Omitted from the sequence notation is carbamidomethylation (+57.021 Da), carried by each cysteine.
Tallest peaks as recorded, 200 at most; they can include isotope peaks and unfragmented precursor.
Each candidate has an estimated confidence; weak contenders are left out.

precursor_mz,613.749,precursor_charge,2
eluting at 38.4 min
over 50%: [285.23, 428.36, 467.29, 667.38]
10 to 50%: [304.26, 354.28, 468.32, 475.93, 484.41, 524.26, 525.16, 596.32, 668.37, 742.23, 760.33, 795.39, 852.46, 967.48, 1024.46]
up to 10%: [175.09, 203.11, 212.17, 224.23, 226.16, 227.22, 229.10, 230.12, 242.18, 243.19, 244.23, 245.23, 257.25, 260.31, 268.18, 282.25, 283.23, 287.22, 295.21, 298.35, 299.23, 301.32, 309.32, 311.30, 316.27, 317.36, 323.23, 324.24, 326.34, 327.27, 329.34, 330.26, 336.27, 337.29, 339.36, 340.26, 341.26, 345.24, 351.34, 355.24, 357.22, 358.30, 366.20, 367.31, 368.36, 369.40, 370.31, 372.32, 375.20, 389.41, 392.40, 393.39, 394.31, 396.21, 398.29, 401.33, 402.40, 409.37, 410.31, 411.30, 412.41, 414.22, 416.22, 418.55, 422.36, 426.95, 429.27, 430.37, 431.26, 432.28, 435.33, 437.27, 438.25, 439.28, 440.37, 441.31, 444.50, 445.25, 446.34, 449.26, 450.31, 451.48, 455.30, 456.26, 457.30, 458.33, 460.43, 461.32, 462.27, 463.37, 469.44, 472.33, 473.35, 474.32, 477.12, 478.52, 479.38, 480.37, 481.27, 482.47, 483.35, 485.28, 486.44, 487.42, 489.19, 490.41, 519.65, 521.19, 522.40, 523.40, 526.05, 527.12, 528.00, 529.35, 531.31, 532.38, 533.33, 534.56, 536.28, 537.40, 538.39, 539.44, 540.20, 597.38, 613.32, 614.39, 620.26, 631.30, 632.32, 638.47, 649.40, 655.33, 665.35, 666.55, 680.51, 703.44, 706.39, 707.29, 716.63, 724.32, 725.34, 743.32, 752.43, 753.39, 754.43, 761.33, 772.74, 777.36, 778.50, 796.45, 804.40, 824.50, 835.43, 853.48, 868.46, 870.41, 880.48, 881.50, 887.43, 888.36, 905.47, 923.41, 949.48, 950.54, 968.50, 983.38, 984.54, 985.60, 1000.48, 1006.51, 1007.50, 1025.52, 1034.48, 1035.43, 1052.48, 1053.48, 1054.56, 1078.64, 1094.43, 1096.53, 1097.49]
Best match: DSGN(deam)GQAEYER, high
Elemental formula: C48H71N15O23
Backbone bonds with an ion: 9 of 10
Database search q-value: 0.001
Protein's organism: Bdellovibrio bacteriovorus
Annotation:
mz,ion
667.38,y(5)+
467.29,y(3)+
668.37,y(5)+ isotope
795.39,y(6)+
484.41,y(8)++
967.48,y(8)+
760.33,b(8)+
468.32,y(3)+ isotope
852.46,y(7)+
742.23,b(8)-H2O+
304.26,y(2)+
596.32,y(4)+
1024.46,y(9)+
1052.48,b(10)+
450.31,y(3)-NH3+
449.26,y(3)-H2O+
631.30,b(7)+
432.28,b(5)+
242.18,b(3)-H2O+
796.45,y(6)+ isotope
1053.48,b(10)+ isotope
853.48,y(7)+ isotope
968.50,y(8)+ isotope
1006.51,y(9)-H2O+
414.22,b(5)-H2O+
375.20,b(4)+
357.22,b(4)-H2O+
761.33,b(8)+ isotope
1025.52,y(9)+ isotope
923.41,b(9)+
649.40,y(5)-H2O+
949.48,y(8)-H2O+
203.11,b(2)+
597.38,y(4)+ isotope
451.48,y(3)-NH3+ isotope
950.54,y(8)-H2O+ isotope
632.32,b(7)+ isotope

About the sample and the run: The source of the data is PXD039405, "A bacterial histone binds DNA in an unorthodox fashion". Recorded for this sample: organism: Bdellovibrio bacteriovorus; material: cells; extract: sucrose gradient top fraction (soluble cytosolic proteins); method: LTQ Orbitrap Velos, CID, 120 min stepped gradient. Digestion enzyme: trypsin. Which fragmentation method? CID. Fragment m/z values are accurate only to about 0.5.